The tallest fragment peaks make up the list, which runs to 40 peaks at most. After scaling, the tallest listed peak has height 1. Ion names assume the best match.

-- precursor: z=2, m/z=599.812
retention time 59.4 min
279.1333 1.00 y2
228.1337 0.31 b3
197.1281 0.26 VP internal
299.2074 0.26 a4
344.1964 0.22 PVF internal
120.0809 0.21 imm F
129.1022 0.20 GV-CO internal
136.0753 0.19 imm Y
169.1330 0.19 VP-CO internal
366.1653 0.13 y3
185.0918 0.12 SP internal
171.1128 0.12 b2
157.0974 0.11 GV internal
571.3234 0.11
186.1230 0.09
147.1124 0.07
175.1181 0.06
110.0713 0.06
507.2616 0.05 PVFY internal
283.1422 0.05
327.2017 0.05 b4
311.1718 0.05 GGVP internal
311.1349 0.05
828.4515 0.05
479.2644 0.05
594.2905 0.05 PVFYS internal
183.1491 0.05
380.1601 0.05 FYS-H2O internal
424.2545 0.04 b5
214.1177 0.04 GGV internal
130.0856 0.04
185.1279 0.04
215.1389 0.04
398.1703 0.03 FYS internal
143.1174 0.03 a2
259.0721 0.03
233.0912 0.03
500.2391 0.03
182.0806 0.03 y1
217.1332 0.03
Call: IGGVPVFYSPY
Conf.: confident, 99%
Formula: C60H83N11O15
Theoretical neutral mass: 1197.6070 Da
Explained intensity: 81%
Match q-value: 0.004
Termini: one end was not made by the enzyme
Residues whose order the peaks leave open: I1-G2, V6-Y8

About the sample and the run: Proteins were cut into peptides with trypsin. How were the spectra acquired? On Q Exactive, using HCD.